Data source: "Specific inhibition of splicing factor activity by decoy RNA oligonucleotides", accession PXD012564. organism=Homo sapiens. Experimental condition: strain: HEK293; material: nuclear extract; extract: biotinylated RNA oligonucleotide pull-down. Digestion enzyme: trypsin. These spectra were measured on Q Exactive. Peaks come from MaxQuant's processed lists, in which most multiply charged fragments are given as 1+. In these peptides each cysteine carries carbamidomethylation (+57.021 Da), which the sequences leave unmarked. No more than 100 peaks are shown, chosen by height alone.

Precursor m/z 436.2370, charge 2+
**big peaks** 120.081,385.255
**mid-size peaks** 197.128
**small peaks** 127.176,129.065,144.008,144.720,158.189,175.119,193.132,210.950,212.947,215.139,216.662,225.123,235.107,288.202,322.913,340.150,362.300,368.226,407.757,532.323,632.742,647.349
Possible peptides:
  (pyro)-QIDFPLR (confident)
Modified residues: cyclisation to pyroglutamate on the N-terminus
Chemical formula: C41H62N10O11
Calculated mass: 870.4600 Da
Bonds covered: 5 of 6
Ion assignments:
ion	m/z
immonium F	120.081
y_1	175.119
a_2	197.128
b_2	225.123
y_2	288.202
b_3	340.150
y_3-NH3	368.226
y_3	385.255
y_4	532.323
y_5	647.349